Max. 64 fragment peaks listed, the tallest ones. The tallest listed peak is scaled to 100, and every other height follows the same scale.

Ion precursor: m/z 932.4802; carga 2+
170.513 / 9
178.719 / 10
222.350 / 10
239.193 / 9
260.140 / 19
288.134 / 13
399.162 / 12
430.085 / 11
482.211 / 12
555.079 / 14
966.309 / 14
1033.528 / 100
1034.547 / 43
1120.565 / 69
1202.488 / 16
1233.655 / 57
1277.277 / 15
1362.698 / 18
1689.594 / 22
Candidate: TWTLELSPELVSMTTR
How sure: probable, 90%
PTMs: none
Chemical formula: C82H134N20O27S
Calculated mass: 1862.9448 Da
Precursor mass error: +0.6 ppm
Backbone bonds with an ion: 5 of 15
From protein: MKIAA0225 protein (Nup205, Q6ZQG1)
Taxon: Mus musculus
Peak labels: 1033.53 y9, 1120.57 y10, 1233.66 y11, 260.14 a2, 1362.70 y12, 288.13 b2

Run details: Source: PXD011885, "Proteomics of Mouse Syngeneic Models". Source organism: Mus musculus. Recorded for this sample: strain: CT26; tumor type: colorectal cancer; extract: membrane-enriched fraction. Digestion: trypsin. Measured on Q Exactive (HCD).